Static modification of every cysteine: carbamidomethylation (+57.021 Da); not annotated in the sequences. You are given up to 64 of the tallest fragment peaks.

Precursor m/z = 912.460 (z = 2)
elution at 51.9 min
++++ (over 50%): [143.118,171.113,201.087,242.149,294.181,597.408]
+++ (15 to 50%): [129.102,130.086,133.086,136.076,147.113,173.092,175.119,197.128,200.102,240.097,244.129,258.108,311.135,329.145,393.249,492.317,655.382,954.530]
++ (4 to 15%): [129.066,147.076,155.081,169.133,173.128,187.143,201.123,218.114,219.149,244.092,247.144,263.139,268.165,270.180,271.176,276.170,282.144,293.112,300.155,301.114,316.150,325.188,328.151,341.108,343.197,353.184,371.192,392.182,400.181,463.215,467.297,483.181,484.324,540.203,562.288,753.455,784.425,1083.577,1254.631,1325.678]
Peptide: AVAEQAGNEGLEYVVFK (confidence 0.99)
Chemical formula: C82H126N20O27
Calculated monoisotopic mass: 1822.9101 Da
Explained intensity: 73%
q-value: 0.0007
Neutral mass: 1822.905 Da
Specificity: one end was not made by the enzyme
Fragment annotation:
147.113	y1
294.181	y2
393.249	y3
492.317	y4
655.382	y5
784.425	y6
954.530	y8
1083.577	y9
1254.631	y11
1325.678	y12
171.113	b2
242.149	b3
371.192	b4
129.102	y1-H2O
130.086	y1-NH3
276.170	y2-H2O
353.184	b4-H2O
143.118	a2
343.197	a4
129.066	int AG
173.092	int AE-CO
200.102	int QA
201.087	int AE
219.149	int VF-CO
240.097	int EQ-H2O
244.092	int NE
247.144	int VF
258.108	int EQ
263.139	int YV
282.144	int VAE-H2O
293.112	int EY
300.155	int VAE
301.114	int GNE
311.135	int AEQ-H2O
329.145	int AEQ
392.182	int EYV
400.181	int AEQA
463.215	int GLEY
136.076	Y immonium

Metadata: Digestion: trypsin. MS2 fragmentation method: HCD.